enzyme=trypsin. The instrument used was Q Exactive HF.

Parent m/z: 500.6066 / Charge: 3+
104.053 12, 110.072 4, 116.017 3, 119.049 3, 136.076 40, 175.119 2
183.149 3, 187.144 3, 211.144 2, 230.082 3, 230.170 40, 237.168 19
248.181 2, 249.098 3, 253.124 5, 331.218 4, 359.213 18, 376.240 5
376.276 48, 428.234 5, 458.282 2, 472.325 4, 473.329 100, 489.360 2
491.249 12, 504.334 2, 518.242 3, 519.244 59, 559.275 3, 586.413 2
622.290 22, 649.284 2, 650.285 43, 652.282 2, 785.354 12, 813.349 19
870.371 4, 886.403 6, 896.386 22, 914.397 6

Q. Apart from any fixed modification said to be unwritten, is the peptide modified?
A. Yes. Reportable: a TMT 6/10/11-plex tag on the N-terminus, carbamidomethylation on C2 and a TMT 6/10/11-plex tag on K8.

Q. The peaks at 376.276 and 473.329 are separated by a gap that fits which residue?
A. Gap 97.053: proline (P), residue mass 97.053.

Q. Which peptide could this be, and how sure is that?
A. {"[TMT6plex]-EC[Carbamidomethyl]MYTIPK[TMT6plex]": "99%"}

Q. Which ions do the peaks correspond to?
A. 104.053: imm(M), 136.076: imm(Y), 183.149: int. IP-CO, 211.144: int. IP, 230.170: intact tag, 237.168: y2++, 331.218: a1, 359.213: b1, 376.276: y1, 473.329: y2, 491.249: a2, 519.244: b2, 586.413: y3, 622.290: a3, 650.285: b3, 785.354: a4, 813.349: b4, 886.403: a5, 896.386: b5-H2O, 914.397: b5